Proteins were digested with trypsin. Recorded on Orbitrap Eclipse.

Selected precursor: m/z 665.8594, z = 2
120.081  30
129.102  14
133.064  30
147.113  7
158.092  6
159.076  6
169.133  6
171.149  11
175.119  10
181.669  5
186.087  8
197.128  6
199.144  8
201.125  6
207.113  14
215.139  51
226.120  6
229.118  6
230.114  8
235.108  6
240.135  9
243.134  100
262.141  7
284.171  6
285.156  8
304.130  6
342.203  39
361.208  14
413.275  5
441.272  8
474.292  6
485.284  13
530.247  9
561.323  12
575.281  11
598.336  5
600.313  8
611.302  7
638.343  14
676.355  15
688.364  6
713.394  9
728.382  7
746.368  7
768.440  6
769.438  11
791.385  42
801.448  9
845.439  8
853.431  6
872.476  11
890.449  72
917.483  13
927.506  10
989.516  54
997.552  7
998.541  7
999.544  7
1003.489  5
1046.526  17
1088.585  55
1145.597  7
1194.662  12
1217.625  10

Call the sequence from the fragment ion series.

The precursor, m/z 665.8594 with charge state 2+, has neutral mass 1329.704 Da.

From a start of water plus a proton (19.018), the y ions read from the C-terminal end:
y1 147.113: +128.095 = K
y2 262.141: +115.028 = D
y3 361.208: +99.067 = V
y4 474.292: +113.084 = L/I
y5 561.323: +87.031 = S
y6 676.355: +115.032 = D
y7 791.385: +115.030 = D
y8 890.449: +99.064 = V
y9 989.516: +99.067 = V
y10 1088.585: +99.069 = V
y11 1217.625: +129.040 = E
Taking the last y ion from MH+ leaves 113.09 = L/I

The b ladder begins at 1.007 (a proton) and is read from the N-terminus:
b2 243.134: +242.127 = possibly E + L/I, or K + N (order not shown)
b3 342.203: +99.069 = V
b4 441.272: +99.069 = V

The spectrum matches IEVVVDDSIVDK, whose calculated mass is 1329.703 Da. The ladders do not distinguish L from I.

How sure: very high
Peak annotations: [(243.134, "b2+"), (890.449, "y8+"), (1088.585, "y10+"), (989.516, "y9+"), (215.139, "a2+"), (791.385, "y7+"), (342.203, "b3+"), (676.355, "y6+"), (129.102, "y1-H2O+"), (361.208, "y3+"), (561.323, "y5+"), (171.149, "int VV-CO"), (1217.625, "y11+"), (199.144, "int VV"), (441.272, "b4+"), (600.313, "y11-H2O++"), (262.141, "y2+"), (147.113, "y1+"), (201.125, "int SI"), (474.292, "y4+"), (229.118, "int EV"), (413.275, "a4+")]